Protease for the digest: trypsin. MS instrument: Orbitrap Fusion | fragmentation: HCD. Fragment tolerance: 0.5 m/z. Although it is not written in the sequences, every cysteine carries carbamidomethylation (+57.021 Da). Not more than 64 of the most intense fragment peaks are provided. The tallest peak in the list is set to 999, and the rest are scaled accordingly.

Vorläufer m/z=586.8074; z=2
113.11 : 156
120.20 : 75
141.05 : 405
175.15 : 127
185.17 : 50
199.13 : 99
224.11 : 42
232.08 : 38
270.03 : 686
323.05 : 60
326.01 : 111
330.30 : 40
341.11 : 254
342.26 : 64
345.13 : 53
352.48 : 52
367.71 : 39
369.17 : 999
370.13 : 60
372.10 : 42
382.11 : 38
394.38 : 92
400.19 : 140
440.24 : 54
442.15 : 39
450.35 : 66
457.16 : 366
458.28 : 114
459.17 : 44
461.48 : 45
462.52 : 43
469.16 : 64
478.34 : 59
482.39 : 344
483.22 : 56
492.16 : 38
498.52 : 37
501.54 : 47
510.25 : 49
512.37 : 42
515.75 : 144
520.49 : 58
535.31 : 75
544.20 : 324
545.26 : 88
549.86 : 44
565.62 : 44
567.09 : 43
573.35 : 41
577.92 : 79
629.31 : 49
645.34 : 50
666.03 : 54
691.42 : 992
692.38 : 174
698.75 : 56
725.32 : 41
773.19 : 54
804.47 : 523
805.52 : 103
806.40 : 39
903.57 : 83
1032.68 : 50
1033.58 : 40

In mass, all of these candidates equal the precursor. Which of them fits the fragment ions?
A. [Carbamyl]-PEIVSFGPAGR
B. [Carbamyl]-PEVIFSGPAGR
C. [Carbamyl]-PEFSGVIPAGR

Candidate B: [Carbamyl]-PEVIFSGPAGR. Matched fragment ions of the b and y series: 11 for A, 15 for B and 8 for C.

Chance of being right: 90%
Ions assigned: 113.11 [a1], 120.20 [imm. F], 141.05 [b1], 175.15 [y1], 232.08 [y2], 270.03 [b2], 341.11 [a3], 369.17 [b3], 370.13 [b3 iso1], 382.11 [y4-H2O], 400.19 [y4], 440.24 [y5-NH3], 457.16 [y5], 458.28 [y5 iso1], 482.39 [b4], 483.22 [b4 iso1], 544.20 [y6], 545.26 [y6 iso1], 577.92 [precursor-H2O++], 629.31 [b5], 691.42 [y7], 692.38 [y7 iso1], 804.47 [y8], 805.52 [y8 iso1], 903.57 [y9], 1032.68 [y10], 1033.58 [y10 iso1]